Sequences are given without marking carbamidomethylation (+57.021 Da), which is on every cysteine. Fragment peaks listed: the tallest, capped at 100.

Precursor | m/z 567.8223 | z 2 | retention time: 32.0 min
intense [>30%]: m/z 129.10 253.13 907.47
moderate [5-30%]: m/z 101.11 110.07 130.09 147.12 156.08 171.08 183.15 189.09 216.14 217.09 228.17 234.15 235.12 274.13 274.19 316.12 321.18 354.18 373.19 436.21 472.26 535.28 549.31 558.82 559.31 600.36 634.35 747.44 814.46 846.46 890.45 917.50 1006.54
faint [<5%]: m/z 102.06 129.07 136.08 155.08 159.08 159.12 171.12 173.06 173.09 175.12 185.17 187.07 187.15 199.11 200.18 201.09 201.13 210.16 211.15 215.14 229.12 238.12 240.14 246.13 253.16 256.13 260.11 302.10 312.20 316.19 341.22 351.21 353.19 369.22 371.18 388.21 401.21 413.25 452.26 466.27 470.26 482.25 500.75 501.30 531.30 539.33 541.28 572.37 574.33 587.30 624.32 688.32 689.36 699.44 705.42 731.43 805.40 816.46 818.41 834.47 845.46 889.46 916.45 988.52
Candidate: KVCLVVDSSK
Conf.: firm, 99%
Competing matches: none close
Modifications: only the fixed ones; Chemical formula: C48H87N13O16S; Calculated monoisotopic mass: 1133.6114 Da; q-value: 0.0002
Labelled peaks: 129.10 -> y1-H2O, 907.47 -> y8, 321.18 -> y3, 1006.54 -> y9, 147.12 -> y1, 634.35 -> y6, 559.31 -> prec-NH3++, 535.28 -> y5, 436.21 -> y4, 373.19 -> internal VCL, 747.44 -> y7, 130.09 -> y1-NH3, 234.15 -> y2, 558.82 -> prec-H2O++, 216.14 -> y2-H2O, 814.46 -> b7, 228.17 -> b2, 600.36 -> b5, 101.11 -> a1, 472.26 -> internal VCLV, 210.16 -> b2-H2O, 211.15 -> b2-NH3, 699.44 -> b6, 200.18 -> a2, 371.18 -> b3-NH3, 572.37 -> a5, 388.21 -> b3, 889.46 -> y8-H2O, 988.52 -> b9

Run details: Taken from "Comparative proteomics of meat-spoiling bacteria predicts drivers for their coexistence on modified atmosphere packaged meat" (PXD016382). Digested with trypsin. The instrument in this experiment was Q Exactive HF-X; ions were fragmented by HCD.